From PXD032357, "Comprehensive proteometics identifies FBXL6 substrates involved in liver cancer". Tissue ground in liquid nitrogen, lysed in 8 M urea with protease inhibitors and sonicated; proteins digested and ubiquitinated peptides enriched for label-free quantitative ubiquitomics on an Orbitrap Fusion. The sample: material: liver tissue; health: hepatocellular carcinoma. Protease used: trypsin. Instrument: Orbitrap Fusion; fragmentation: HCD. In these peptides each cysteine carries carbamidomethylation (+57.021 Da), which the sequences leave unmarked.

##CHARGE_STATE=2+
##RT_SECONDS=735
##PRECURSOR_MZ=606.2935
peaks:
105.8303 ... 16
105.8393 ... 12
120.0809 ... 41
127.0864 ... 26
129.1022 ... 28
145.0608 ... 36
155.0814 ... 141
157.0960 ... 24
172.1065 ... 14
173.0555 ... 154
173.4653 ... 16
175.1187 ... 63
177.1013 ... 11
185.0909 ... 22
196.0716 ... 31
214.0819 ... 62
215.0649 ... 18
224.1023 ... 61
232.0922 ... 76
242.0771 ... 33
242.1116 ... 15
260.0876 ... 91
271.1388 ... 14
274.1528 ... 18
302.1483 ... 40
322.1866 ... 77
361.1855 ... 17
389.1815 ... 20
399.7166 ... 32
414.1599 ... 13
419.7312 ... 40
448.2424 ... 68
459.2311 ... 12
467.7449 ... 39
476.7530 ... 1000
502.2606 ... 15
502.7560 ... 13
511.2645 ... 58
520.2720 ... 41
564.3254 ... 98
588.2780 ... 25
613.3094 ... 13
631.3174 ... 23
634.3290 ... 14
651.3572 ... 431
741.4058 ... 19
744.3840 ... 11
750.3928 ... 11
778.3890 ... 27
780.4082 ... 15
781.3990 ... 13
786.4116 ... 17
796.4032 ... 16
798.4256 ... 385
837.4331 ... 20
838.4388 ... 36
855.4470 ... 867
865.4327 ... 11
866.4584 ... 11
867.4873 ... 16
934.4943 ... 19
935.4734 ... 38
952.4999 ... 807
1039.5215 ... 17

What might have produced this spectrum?
DGSPGFSK[+114.0429]FR (confident, 99%)

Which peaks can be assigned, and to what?
- 476.7530: y7++
- 855.4470: y6
- 952.4999: y7
- 651.3572: y4
- 798.4256: y5
- 173.0555: b2
- 155.0814: internal PG
- 564.3254: y3
- 260.0876: b3
- 322.1866: y2
- 232.0922: a3
- 175.1187: y1
- 224.1023: internal GSP-H2O
- 511.2645: y8-H2O++
- 120.0809: F immonium
- 520.2720: y8++
- 302.1483: internal PGF
- 467.7449: y7-H2O++
- 935.4734: y7-NH3
- 145.0608: a2
- 242.0771: b3-H2O
- 399.7166: y5++
- 778.3890: internal PGFSK[+114.0429]F
- 127.0864: internal PG-CO
- 157.0960: internal SP-CO
- 631.3174: internal PGFSK[+114.0429]
- 185.0909: internal SP
- 389.1815: internal SPGF
- 837.4331: y6-H2O
- 934.4943: y7-H2O
- 242.1116: internal GSP
- 780.4082: y5-H2O
- 634.3290: y4-NH3
- 414.1599: b5
- 781.3990: y5-NH3